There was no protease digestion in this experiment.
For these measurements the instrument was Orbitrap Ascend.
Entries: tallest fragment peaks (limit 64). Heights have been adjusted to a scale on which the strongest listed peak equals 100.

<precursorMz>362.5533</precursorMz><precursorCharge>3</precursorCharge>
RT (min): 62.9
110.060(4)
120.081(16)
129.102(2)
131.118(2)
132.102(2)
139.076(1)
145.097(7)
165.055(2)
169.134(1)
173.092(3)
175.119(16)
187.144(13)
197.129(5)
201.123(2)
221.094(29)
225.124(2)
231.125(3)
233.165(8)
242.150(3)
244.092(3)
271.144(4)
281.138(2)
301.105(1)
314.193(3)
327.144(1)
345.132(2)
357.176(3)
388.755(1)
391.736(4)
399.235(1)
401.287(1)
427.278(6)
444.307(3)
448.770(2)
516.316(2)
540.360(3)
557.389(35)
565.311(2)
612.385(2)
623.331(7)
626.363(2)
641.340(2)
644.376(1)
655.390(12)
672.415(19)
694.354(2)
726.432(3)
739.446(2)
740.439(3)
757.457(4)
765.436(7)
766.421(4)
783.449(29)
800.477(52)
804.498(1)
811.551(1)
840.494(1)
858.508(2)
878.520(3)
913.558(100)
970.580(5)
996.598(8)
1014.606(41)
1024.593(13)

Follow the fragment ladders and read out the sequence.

Precursor record: m/z 362.5533 | charge 3+ | neutral mass 1084.638 Da.

y ladder from the C-terminus, baseline water + proton = 19.018:
y1 175.119: +156.101 = R
y3 444.307: +269.188 = a gap that may be L/I + R (this step gives no order)
y4 557.389: +113.082 = L/I
y5 672.415: +115.026 = D
y6 800.477: +128.062 = Q
y7 913.558: +113.081 = L/I
y8 1014.606: +101.048 = T
Beyond the last y ion, up to the whole peptide (MH+): 71.04 = A

These steps get as far as ATLQDL<gap 269.188>R, leaving the gaps open. L stands for leucine or isoleucine, which have the same mass.

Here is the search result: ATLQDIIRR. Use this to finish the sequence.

Gap 269.188 -> IR (269.185)
Whole peptide: calculated 1084.635 Da, measured 1084.638.

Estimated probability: 99%
Identified fragments: 145.10 (a2), 173.09 (b2), 175.12 (y1), 242.15 (internal-LQ), 244.09 (internal-QD), 314.19 (y2-NH3), 357.18 (internal-LQD), 391.74 (y6-H2O(2+)), 427.28 (y3-NH3), 444.31 (y3), 448.77 (y7-NH3(2+)), 540.36 (y4-NH3), 557.39 (y4), 655.39 (y5-NH3), 672.42 (y5), 783.45 (y6-NH3), 800.48 (y6), 913.56 (y7), 996.60 (y8-H2O), 1014.61 (y8)